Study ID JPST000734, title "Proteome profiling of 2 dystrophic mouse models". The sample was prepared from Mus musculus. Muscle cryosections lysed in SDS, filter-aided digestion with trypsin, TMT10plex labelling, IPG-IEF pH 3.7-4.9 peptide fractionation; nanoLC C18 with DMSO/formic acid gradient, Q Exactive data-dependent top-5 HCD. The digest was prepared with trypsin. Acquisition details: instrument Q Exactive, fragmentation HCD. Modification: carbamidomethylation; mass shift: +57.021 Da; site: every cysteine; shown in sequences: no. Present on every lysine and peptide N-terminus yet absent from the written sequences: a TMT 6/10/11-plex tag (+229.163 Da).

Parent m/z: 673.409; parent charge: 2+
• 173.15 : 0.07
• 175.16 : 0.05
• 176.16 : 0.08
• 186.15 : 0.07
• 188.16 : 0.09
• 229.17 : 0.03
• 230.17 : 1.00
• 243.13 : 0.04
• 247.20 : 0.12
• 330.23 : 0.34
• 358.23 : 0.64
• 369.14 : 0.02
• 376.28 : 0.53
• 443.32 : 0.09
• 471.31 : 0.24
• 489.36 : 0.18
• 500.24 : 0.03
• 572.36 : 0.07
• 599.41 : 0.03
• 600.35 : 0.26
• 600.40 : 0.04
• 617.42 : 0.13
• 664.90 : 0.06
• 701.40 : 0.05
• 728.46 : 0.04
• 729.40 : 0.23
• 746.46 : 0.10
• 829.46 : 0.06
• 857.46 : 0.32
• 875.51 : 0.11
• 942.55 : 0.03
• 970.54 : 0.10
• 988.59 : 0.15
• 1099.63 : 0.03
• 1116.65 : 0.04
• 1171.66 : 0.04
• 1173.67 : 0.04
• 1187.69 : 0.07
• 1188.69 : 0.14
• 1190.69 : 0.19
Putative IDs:
- QIEEQIK (99%)
Mods: only the fixed ones | Chemical formula: C54[13C]8H106N12[15N]2O18 | Explained intensity: 82% | Cleavages seen: 6 of 6 | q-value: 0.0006 | Source protein: Striatin-4 (Strn4, P58404) | Location: 239-245 | Organism: Mus musculus | Neutral mass: 1344.803 Da | Residues the ladder does not order: none
Peak identities: y1 +K 376.28, y2 +I 489.36, y3 +Q 617.42, y4 +E 746.46, y5 +E 875.51, y6 +I 988.59, b1 +Q 358.23, b2 +I 471.31, b3 +E 600.35, b4 +E 729.40, b5 +Q 857.46, b6 +I 970.54, y3-18 599.41, y3-17 600.40, y4-18 728.46, a1 330.23, a2 443.32, a3 572.36, a4 701.40, a5 829.46, a6 942.55, prec-17^2 664.90, IE internal 243.13, IEEQ internal 500.24, cleaved tag 230.17